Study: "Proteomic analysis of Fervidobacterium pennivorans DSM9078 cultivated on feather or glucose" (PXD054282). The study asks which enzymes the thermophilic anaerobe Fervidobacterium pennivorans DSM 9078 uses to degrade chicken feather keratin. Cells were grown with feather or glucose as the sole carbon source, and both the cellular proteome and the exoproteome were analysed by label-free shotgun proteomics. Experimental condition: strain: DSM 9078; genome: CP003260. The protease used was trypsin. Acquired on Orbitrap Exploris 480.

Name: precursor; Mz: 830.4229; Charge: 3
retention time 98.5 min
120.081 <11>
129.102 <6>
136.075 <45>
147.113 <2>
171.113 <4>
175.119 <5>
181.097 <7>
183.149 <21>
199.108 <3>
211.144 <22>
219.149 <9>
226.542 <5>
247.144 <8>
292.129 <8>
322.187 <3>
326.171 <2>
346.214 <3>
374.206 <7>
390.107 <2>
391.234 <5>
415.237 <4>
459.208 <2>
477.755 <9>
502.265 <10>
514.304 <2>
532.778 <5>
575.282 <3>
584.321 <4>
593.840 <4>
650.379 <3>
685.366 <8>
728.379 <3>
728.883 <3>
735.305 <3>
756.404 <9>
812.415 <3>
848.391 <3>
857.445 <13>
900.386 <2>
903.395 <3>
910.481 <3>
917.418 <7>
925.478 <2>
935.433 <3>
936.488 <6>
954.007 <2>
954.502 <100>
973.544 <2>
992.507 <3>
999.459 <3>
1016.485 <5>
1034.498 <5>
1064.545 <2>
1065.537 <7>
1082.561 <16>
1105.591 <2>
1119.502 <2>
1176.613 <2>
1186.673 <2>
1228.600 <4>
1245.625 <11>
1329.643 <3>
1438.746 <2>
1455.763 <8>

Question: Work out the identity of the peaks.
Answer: y1 = 175.119 | y2 = 322.187 | y4 = 584.321 | y5 = 685.366 | y6 = 756.404 | y7 = 857.445 | y8 = 954.502 | y8^2 = 477.755 | y9 = 1082.561 | y10 = 1245.625 | y12 = 1455.763 | y12^2 = 728.379 | b2 = 247.144 | b3 = 346.214 | b5 = 575.282 | b6 = 735.305 | b7 = 848.391 | b8 = 935.433 | b9 = 1034.498 | y8-18 = 936.488 | y9-18 = 1064.545 | y9-17 = 1065.537 | y9-18^2 = 532.778 | y10-17 = 1228.600 | y12-17 = 1438.746 | b8-18 = 917.418 | b9-18 = 1016.485 | a2 = 219.149 | int PT-28 = 171.113 | int PT-18 = 181.097 | int PL-28 = 183.149 | int PT = 199.108 | int PL = 211.144 | int YQ = 292.129 | int PLY = 374.206 | int DNC(cam) = 390.107 | int PLYQ = 502.265 | imm. F = 120.081 | imm. Y = 136.075 | y12^2 M+1 = 728.883

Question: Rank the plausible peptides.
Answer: FVVDNC(cam)LSVPLYQPTATYVFR [99%]

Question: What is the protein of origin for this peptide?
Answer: ABC-type dipeptide transport system, periplasmic component (Ferpe_0304, H9UAA2), residues 572 to 592.